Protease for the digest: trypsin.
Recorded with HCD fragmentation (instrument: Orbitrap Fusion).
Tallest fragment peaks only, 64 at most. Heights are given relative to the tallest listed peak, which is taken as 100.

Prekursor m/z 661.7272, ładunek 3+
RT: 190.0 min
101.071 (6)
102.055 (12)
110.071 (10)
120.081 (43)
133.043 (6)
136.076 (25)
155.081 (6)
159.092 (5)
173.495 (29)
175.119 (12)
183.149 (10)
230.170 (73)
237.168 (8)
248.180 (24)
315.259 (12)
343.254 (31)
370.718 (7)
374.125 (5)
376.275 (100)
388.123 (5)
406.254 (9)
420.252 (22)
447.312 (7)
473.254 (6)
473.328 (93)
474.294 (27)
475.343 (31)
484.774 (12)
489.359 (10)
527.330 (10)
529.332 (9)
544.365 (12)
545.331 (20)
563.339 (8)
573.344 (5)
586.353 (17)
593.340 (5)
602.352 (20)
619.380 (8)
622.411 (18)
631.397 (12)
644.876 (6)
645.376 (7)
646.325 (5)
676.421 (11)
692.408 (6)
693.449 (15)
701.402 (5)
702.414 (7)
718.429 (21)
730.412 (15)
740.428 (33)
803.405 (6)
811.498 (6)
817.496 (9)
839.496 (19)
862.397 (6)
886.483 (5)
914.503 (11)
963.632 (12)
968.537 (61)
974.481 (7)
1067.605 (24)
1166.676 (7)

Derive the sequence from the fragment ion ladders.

For precursor m/z 661.7272 and charge 3+: neutral mass 1982.160 Da.

With water plus a proton (19.018) as the starting point, the y ladder from the C-terminus reads:
y1 376.275: +357.257 = K(+229.16)
y2 473.328: +97.053 = P
y3 544.365: +71.037 = A
y4 631.397: +87.032 = S
y5 718.429: +87.032 = S
y6 817.496: +99.067 = V
End of the y ladder to MH+: 1165.67 = a gap of unknown composition

b ladder, read from the N-terminal end, beginning with a proton (1.007):
b1 343.254: +342.247 = L/I with the terminal +229.16
b2 529.332: +186.078 = W
b3 586.353: +57.021 = G
b5 740.428: +154.075 = possibly G + P (order not shown)
b6 839.496: +99.068 = V
b7 968.537: +129.041 = E
b8 1067.605: +99.068 = V
b9 1166.676: +99.071 = V

Combined: [TMT6plex]-LWG<gap 154.075>VEVVVSSAPK[TMT6plex]. These steps give only the mass of each gap. L stands for leucine or isoleucine, which have the same mass.

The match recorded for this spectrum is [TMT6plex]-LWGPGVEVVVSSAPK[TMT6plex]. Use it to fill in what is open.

PG accounts for the 154.075 gap (calc. 154.074).
The peptide's calculated mass is 1982.161 Da.

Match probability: 99%
Peak labels: 102.06 (E immonium), 155.08 (GP internal), 159.09 (W immonium), 230.17 (tag ion), 237.17 (y2 2+), 315.26 (a1), 343.25 (b1), 376.28 (y1), 473.33 (y2), 529.33 (b2), 544.37 (y3), 586.35 (b3), 631.40 (y4), 701.40 (y5-NH3), 718.43 (y5), 740.43 (b5), 811.50 (a6), 817.50 (y6), 839.50 (b6), 968.54 (b7), 1067.61 (b8), 1166.68 (b9)